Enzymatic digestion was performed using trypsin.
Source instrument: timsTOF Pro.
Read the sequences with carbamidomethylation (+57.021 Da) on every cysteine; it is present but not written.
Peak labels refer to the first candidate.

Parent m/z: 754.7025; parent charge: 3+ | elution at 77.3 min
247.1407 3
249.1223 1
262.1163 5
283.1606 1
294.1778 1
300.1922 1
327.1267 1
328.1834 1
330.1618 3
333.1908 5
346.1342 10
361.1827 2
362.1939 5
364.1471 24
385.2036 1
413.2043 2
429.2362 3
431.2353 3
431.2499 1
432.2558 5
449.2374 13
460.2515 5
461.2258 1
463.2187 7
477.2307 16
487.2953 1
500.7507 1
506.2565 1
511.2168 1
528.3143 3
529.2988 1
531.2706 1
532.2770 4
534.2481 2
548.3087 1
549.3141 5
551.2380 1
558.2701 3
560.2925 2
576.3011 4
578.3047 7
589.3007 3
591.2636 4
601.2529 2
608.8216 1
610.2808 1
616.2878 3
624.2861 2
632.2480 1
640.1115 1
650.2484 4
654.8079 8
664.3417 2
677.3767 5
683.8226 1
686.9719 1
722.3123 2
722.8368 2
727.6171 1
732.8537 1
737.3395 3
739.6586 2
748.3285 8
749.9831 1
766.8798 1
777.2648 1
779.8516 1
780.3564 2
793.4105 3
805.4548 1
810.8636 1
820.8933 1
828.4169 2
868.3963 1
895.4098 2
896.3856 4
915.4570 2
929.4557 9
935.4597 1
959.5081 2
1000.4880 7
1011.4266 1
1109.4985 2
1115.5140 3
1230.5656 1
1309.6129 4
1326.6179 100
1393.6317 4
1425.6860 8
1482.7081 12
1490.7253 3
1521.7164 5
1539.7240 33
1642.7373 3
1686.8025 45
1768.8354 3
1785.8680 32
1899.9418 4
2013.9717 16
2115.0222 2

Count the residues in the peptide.
The peptide has 20 residues.

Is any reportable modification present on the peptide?
No, none.

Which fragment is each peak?
294.18 [y2 +FK], 431.24 [y3 +H], 578.30 [y4 +F], 677.38 [y5 +V], 929.46 [y7 +HD], 1000.49 [y8 +A], 500.75 [y8^2], 1115.51 [y9 +D], 558.27 [y9^2], 1326.62 [y11 +PN], 1425.69 [y12 +V], 1482.71 [y13 +G], 1539.72 [y14 +G], 1686.80 [y15 +F], 1785.87 [y16 +V], 2013.97 [y18 +DI], 2115.02 [y19 +T], 249.12 [b2 +FT], 364.15 [b3 +D], 477.23 [b4 +I], 576.30 [b5 +V], 560.29 [y4-H2O], 654.81 [y11-H2O^2], 732.85 [y13-H2O^2], 1521.72 [y14-H2O], 1768.84 [y16-NH3], 346.13 [b3-H2O], 449.24 [a4], 548.31 [a5], 247.14 [int. VF], 262.12 [int. FGG], 327.13 [int. PND], 328.18 [int. DIV], 330.16 [int. TDI], 361.18 [int. VFGG], 531.27 [int. VFHF], 650.25 [int. PNDAHD]

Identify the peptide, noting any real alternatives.
  FTDIVFGGVPNDAHDVFHFK | 99%

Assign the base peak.
m/z 1326.6179 = y11; the last 11 residues (PNDAHDVFHFK), charge 1+.

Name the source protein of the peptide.
Matrix metalloproteinase-9 (LOC110492670, A0A8C7PBU9, Oncorhynchus mykiss), residues 629 to 648 (other genes whose proteins hold it: 3).